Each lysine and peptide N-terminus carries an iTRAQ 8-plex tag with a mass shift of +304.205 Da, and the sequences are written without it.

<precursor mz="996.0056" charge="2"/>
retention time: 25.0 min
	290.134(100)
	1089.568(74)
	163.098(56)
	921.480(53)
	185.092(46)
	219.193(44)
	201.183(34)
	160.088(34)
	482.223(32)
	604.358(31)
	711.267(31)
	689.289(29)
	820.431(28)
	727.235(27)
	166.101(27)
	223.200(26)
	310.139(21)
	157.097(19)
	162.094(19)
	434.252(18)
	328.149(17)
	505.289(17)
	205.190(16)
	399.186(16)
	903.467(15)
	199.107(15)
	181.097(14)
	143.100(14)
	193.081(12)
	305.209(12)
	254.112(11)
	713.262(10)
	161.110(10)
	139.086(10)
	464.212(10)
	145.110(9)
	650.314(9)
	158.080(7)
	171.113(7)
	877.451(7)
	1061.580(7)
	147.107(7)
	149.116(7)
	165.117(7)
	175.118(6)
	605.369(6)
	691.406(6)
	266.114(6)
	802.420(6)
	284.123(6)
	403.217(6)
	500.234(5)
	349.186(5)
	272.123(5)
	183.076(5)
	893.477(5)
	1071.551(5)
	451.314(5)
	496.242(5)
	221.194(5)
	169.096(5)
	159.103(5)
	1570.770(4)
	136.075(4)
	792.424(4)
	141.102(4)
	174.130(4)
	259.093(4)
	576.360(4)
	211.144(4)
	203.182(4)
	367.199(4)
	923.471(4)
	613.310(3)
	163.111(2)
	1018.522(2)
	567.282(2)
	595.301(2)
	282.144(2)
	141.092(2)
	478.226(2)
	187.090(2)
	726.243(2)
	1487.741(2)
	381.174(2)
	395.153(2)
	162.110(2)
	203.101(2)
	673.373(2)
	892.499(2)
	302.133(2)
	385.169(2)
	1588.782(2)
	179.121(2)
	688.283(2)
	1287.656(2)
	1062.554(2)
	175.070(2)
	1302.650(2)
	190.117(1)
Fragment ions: y(2) 193.08, y(3) 290.13, y(4) 403.22, b(1) 434.25, b(2) 505.29, b(3) 604.36, b(5) 820.43, b(6) 921.48, b(7) 1018.52, b(8) 1089.57, b(10) 1287.66, b(12) 1487.74, b(13) 1588.78, y(2)-18 175.07, y(3)-18 272.12, b(4)-18 673.37, b(5)-18 802.42, b(6)-18 903.47, b(8)-18 1071.55, b(13)-18 1570.77, a(3) 576.36, a(8) 1061.58, internal TEA-18 284.12, internal TEA 302.13, internal ETP-18 310.14, internal ETP 328.15, internal ETPA 399.19, internal PTEAT 500.23, cleaved tag 305.21
Candidate sequences:
1. EAVSETPAPTEATLPSS (prob. 0.99)
Bond coverage: 12 of 16
Protein: Golgi reassembly stacking protein 2 (A0A3Q1FHU9)
Position in protein: 415-431
Protein's organism: Acanthochromis polyacanthus
Residues whose order the peaks leave open: S4-E5, P9-T10, E11-A12

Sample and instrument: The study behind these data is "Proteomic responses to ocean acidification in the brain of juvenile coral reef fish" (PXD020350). Organism(s): Acanthochromis polyacanthus. Sample details: material: whole brain; time: juvenile, 5 weeks old; extract: protein, tryptic peptides, SCX fractionated; mixed channels: control and elevated CO2 (short-term, long-term, inter-generational) for sensitive and tolerant parental phenotypes. The digest was prepared with trypsin. The mass spectrometer was Q Exactive HF.